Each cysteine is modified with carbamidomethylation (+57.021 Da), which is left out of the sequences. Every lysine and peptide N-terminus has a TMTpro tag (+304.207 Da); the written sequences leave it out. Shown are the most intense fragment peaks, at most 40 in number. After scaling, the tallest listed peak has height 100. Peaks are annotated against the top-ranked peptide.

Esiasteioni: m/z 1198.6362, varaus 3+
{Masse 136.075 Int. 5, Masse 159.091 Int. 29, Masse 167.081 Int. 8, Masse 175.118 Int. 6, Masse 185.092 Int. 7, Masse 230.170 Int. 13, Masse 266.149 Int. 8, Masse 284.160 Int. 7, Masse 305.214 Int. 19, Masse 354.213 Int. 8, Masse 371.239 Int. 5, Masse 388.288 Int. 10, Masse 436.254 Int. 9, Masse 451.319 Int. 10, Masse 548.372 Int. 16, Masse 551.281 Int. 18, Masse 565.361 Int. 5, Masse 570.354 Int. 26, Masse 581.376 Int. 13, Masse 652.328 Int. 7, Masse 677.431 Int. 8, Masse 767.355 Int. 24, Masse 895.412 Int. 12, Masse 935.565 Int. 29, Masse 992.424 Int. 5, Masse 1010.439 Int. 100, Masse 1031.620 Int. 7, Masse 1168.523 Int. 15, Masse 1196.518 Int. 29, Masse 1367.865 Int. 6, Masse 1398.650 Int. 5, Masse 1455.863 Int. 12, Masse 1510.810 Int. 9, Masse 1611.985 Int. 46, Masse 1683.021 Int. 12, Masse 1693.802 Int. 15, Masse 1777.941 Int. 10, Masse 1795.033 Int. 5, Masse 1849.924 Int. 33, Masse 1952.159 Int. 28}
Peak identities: {"175.12": "y_1", "371.24": "y_3", "581.38": "y_5", "935.57": "y_9", "1367.87": "y_10", "1611.99": "y_12", "1683.02": "y_13", "1952.16": "y_16", "436.25": "b_1", "551.28": "b_2", "652.33": "b_3", "767.36": "b_4", "895.41": "b_5", "1010.44": "b_6", "1196.52": "b_7", "354.21": "y_3-NH3", "992.42": "b_6-H2O", "1168.52": "a_7", "167.08": "internal PS-H2O", "185.09": "internal PS", "266.15": "internal PSV-H2O", "284.16": "internal PSV", "677.43": "internal PFK", "136.08": "immonium Y", "159.09": "immonium W", "305.21": "cleaved tag"}
Sequences that fit:
- MDTDQDWPSVYPTAAPFKPSAVPLPVR: confident
Calculated monoisotopic mass: 3592.8885 Da | Precursor mass error: -0.5 ppm | Matched intensity: 72% | Backbone bonds with an ion: 15 of 26 | Protein's organism: Mus musculus

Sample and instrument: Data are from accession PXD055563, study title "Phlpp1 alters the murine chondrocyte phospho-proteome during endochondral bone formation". The origin of the sample is Mus musculus. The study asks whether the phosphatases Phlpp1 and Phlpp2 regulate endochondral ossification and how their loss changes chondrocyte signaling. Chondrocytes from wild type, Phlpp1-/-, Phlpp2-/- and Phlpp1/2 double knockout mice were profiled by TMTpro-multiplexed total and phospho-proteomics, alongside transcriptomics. Recorded for this sample: material: chondrocytes; extract: total protein (unenriched); fraction: 11. The proteins underwent trypsin digestion. For these measurements the instrument was Orbitrap Fusion Lumos.